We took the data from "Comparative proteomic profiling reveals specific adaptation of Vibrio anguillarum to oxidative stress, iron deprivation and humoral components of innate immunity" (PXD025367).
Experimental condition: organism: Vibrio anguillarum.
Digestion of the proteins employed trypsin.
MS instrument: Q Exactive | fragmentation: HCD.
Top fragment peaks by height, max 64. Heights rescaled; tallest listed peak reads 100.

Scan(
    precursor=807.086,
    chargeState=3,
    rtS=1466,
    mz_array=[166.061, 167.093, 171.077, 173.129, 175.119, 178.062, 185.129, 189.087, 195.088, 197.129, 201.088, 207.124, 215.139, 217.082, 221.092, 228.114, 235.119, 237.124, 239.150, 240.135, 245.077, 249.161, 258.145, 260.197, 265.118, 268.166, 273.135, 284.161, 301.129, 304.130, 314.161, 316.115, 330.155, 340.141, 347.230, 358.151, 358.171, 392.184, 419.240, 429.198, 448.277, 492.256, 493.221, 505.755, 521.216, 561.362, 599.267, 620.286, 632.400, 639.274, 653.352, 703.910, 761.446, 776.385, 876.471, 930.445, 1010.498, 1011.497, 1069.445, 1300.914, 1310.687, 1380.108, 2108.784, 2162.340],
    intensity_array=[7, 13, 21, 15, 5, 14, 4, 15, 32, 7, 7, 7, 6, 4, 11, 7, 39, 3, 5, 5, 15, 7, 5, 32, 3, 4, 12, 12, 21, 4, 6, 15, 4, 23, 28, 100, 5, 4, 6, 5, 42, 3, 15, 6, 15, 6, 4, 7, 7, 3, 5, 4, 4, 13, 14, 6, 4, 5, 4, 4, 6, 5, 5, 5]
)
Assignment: YGHYVRPHVGTYLDEAITSIK [very high]
Elemental formula: C111H167N29O32 | Calculated monoisotopic mass: 2418.2332 Da | Share of listed intensity explained: 82% | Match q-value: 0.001 | Order not fixed by the main ion series: Y1-G2, P7-H8, G10-L13, I20-K21
Peak assignments: 358.151 is b_3; 448.277 is y_4; 235.119 is internal PH; 260.197 is y_2; 195.088 is internal GH; 347.230 is y_3; 340.141 is b_3-H2O; 171.077 is internal TS-H2O; 301.129 is internal HY; 493.221 is a_4; 316.115 is internal DEA; 521.216 is b_4; 245.077 is internal DE; 189.087 is internal TS; 876.471 is y_8; 167.093 is internal GH-CO; 776.385 is b_6; 273.135 is internal HY-CO; 221.092 is b_2; 201.088 is internal EA; 632.400 is y_6; 620.286 is b_5; 207.124 is internal PH-CO; 197.129 is internal IT-H2O; 561.362 is y_5; 419.240 is internal YVR; 1310.687 is y_12; 505.755 is b_8++; 215.139 is internal IT; 258.145 is internal VGT; 1011.497 is b_8 isotope; 429.198 is internal LDEA; 240.135 is internal VGT-H2O; 217.082 is internal DE-CO; 1010.498 is b_8; 392.184 is internal YLD; 761.446 is y_7; 185.129 is internal AI; 330.155 is a_3; 237.124 is internal TY-CO; 492.256 is internal PHVGT; 265.118 is internal TY